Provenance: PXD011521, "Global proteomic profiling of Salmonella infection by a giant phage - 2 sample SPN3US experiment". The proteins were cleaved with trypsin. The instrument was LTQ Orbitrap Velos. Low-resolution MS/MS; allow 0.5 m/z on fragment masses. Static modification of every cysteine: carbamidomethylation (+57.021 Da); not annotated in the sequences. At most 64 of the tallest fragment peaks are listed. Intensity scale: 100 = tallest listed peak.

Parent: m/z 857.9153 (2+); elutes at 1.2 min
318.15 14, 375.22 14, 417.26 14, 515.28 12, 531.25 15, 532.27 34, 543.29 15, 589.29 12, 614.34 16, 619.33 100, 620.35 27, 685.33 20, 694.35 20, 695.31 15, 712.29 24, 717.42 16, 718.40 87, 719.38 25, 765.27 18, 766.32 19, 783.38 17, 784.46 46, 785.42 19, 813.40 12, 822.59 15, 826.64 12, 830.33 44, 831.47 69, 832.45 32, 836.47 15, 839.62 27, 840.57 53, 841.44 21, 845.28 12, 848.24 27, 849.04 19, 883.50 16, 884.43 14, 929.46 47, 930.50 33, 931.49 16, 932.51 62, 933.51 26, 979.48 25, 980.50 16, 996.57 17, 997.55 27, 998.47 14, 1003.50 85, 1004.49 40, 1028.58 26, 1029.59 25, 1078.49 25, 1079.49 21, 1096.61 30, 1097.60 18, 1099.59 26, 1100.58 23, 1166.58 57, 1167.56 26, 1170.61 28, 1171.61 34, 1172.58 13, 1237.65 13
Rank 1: TFNDAYATLVSDVGNK
Confidence: 0.99
Also possible: n/a
Calculated mass: 1713.8210 Da
Precursor error: -2.9 ppm
Intensity explained: 55%
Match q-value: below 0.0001
Neutral mass: 1713.816 Da
Residues whose order the peaks leave open: T1-D4, G14-K16
Peak identities:
| m/z | ion |
|---|---|
| 318.15 | y3 |
| 417.26 | y4 |
| 532.27 | y5 |
| 619.33 | y6 |
| 718.40 | y7 |
| 831.47 | y8 |
| 932.51 | y9 |
| 1003.50 | y10 |
| 1166.58 | y11 |
| 1237.65 | y12 |
| 712.29 | b6 |
| 783.38 | b7 |
| 997.55 | b9 |
| 1096.61 | b10 |
| 515.28 | y5-NH3 |
| 531.25 | b5-H2O |
| 694.35 | b6-H2O |
| 765.27 | b7-H2O |
| 766.32 | b7-NH3 |
| 979.48 | b9-H2O |
| 1078.49 | b10-H2O |
| 620.35 | y6 M+1 |
| 719.38 | y7 M+1 |
| 832.45 | y8 M+1 |
| 933.51 | y9 M+1 |
| 998.47 | b9 M+1 |
| 1004.49 | y10 M+1 |
| 1097.60 | b10 M+1 |
| 1167.56 | y11 M+1 |